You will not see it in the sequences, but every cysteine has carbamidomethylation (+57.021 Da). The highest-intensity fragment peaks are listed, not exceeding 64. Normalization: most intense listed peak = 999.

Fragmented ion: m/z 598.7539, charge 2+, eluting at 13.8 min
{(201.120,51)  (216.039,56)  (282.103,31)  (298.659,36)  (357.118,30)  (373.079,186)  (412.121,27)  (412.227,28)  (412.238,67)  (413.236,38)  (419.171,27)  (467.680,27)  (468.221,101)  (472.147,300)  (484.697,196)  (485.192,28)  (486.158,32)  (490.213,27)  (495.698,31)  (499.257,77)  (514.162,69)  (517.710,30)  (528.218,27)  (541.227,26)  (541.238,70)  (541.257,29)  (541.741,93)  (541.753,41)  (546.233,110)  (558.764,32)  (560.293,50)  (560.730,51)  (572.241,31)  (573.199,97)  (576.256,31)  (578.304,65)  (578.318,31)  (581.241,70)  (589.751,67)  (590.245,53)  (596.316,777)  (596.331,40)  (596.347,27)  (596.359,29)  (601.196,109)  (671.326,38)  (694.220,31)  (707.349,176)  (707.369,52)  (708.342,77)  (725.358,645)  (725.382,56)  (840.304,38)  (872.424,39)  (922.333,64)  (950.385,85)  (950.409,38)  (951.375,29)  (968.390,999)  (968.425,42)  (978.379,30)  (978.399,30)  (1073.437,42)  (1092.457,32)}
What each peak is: y4 412.227 | y5 499.257 | y6 596.316 | y6++ 298.659 | y7 725.358 | y8 968.390 | y8++ 484.697 | y9++ 541.238 | b3 472.147 | b4 601.196 | b7 922.333 | y6-H2O 578.304 | y7-H2O 707.349 | y8-H2O 950.385 | y8-NH3 951.375 | a2 201.120 | a4 573.199 | precursor-H2O++ 589.751 | precursor-NH3++ 590.245 | internal LY(+79.97) 357.118 | internal Y(+79.97)E 373.079 | y9++ iso1 541.741
Top candidate: DLY(+79.97)EPSHGAK (0.90); or DLY(+79.97)EPTHGGK (0.10)
More than one peptide fits the precursor and some of the fragments.
Modified residues: phosphorylation on Y3
Theoretical neutral mass: 1195.4911 Da
Species: Homo sapiens
Measured neutral mass: 1195.493 Da
Stretches of unproven order: G8-K10

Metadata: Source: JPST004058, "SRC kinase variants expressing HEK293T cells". This one is from Homo sapiens. Conditions of this sample: strain: HEK293T; material: cell lysate; extract: TiO2 phosphopeptide enrichment. The sample was digested using trypsin.